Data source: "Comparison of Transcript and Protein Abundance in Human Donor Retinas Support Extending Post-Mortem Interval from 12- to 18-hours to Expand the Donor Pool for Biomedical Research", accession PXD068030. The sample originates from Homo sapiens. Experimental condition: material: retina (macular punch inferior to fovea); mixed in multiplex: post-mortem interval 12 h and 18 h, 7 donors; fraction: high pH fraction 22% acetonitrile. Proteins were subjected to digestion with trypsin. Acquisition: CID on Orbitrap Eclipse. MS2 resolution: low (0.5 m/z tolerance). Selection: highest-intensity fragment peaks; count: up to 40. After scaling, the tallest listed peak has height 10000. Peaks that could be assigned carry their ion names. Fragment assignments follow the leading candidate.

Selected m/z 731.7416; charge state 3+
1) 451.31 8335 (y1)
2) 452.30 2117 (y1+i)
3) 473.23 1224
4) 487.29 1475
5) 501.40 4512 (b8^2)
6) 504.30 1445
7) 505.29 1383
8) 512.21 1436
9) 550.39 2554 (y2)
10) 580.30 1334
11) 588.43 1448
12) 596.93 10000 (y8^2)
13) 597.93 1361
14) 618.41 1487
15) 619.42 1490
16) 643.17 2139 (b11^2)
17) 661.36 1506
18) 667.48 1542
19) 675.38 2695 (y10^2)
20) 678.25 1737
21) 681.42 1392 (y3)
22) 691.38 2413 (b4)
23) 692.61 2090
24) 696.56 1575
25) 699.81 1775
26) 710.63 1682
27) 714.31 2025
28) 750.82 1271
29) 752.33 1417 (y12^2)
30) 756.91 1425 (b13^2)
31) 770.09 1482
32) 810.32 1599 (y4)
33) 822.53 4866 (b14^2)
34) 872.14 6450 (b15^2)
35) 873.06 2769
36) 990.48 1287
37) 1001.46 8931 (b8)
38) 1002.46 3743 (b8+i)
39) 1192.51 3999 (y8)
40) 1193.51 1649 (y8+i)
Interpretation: (tmtpro)-TEGVGPGVPGEVEMVK(tmtpro) [probable]
Chemical formula: C84[13C]14H163N19[15N]4O30S
Precursor mass error: +1.0 ppm
Backbone bonds with an ion: 8 of 15
Measured neutral mass: 2192.203 Da